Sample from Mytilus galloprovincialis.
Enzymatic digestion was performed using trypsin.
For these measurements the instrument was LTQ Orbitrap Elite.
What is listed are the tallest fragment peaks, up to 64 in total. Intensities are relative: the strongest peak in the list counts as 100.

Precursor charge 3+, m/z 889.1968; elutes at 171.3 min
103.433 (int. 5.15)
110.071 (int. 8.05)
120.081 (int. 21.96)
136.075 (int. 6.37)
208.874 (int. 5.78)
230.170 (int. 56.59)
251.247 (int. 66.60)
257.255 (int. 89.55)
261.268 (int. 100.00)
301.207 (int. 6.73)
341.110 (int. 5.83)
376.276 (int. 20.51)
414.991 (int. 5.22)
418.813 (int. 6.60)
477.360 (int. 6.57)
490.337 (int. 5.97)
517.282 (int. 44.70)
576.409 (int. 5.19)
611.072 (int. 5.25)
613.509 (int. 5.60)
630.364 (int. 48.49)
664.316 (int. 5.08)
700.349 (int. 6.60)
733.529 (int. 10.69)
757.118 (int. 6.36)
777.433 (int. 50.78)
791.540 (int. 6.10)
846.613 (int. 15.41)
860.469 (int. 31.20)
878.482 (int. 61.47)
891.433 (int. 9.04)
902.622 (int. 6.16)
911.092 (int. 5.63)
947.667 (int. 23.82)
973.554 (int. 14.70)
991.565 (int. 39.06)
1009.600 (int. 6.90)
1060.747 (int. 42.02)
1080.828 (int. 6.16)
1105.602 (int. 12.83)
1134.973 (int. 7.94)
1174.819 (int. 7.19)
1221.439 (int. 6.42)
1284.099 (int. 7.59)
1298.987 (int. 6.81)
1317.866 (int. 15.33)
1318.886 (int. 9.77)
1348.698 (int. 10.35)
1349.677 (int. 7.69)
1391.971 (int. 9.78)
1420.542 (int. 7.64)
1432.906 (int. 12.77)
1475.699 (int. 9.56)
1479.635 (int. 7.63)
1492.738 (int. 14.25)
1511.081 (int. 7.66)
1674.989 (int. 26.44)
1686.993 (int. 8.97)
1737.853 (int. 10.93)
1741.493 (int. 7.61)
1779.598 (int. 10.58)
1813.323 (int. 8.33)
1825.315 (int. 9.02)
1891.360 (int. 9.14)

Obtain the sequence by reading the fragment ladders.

The neutral mass is 2664.569 Da for the 3+ precursor at m/z 889.1968.

Beginning at water plus a proton (19.018), read the y ions from the C-terminus:
y1 376.276: +357.258 = K(+229.16)
y2 733.529: +357.253 = K(+229.16)
y3 846.613: +113.084 = L/I
y4 947.667: +101.054 = T
y5 1060.747: +113.080 = L/I
y 1317.866: +257.119 = a gap consistent with A + W, or E + Q
y 1432.906: +115.040 = D
y 1674.989: +242.083 = a gap consistent with N + Q
The gap from the last y ion to the whole peptide (MH+) is 990.59, which corresponds to an open gap

For the b series, read from the N-terminus and start from a proton (1.007):
b1 301.207: +300.200 = A with the terminal +229.16
b3 517.282: +216.075 = a gap consistent with D + T, or E + S
b4 630.364: +113.082 = L/I
b5 777.433: +147.069 = F
b6 878.482: +101.049 = T
b7 991.565: +113.083 = L/I
b8 1105.602: +114.037 = N
b10 1348.698: +243.096 = a gap consistent with D + Q, or E + N, or G + W
b12 1492.738: +144.040 = a gap consistent with G + S

Joining the ladders at b 1105.602 and y 1432.906: 128.08 = Q
Joining the ladders at b 1492.738 and y 1060.747: 113.10 = L/I

Sequence with mass gaps: (+229.16)-A(216.075 Da)LFTLNQD(144.040 Da)LLTLK(+229.16)K(+229.16). Mass does not tell L from I, so L stands for either.

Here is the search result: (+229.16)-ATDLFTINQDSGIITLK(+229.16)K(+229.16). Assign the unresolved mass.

216.075 Da is TD, whose residues add up to 216.075.
144.040 Da is SG, whose residues add up to 144.053.
Peptide mass: 2664.567 Da (calculated).

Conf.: high, 99%
Peaks accounted for:
immonium F: 120.081
cleaved tag: 230.170
b_1: 301.207
y_1: 376.276
b_3: 517.282
b_4: 630.364
y_2: 733.529
b_5: 777.433
y_3: 846.613
b_6-H2O: 860.469
b_6: 878.482
y_4: 947.667
b_7-H2O: 973.554
b_7: 991.565
y_14-H2O 2+: 1009.600
y_5: 1060.747
b_8: 1105.602
y_8: 1317.866
b_10: 1348.698
y_9: 1432.906
b_12-NH3: 1475.699
b_12: 1492.738
y_11: 1674.989